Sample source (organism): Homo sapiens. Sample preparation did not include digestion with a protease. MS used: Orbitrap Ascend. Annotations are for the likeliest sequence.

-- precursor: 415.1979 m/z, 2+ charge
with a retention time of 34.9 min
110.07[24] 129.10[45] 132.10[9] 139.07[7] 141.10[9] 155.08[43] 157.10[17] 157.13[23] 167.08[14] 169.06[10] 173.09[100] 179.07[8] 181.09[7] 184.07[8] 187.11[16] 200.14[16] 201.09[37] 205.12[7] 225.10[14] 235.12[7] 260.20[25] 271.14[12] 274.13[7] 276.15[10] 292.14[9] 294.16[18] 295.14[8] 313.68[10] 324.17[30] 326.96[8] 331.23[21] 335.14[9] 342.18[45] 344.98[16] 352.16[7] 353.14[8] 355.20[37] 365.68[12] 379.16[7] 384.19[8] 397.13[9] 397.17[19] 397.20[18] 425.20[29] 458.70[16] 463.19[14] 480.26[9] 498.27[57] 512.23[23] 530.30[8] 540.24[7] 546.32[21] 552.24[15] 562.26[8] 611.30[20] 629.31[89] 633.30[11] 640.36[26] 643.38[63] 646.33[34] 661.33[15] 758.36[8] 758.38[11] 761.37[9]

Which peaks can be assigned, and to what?
- y2 +SV, 205.12
- y3 +H, 342.18
- y5 +GV, 498.27
- y6 +M, 629.31
- y7 +E, 758.36
- b2 +AE, 201.09
- y2-H2O, 187.11
- y3-H2O, 324.17
- y5-H2O, 480.26
- y6-H2O, 611.30
- a2, 173.09
- GVH internal, 294.16
- MGVH internal, 425.20
- immonium H, 110.07

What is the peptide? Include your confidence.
{"AEMGVHSV": 0.99}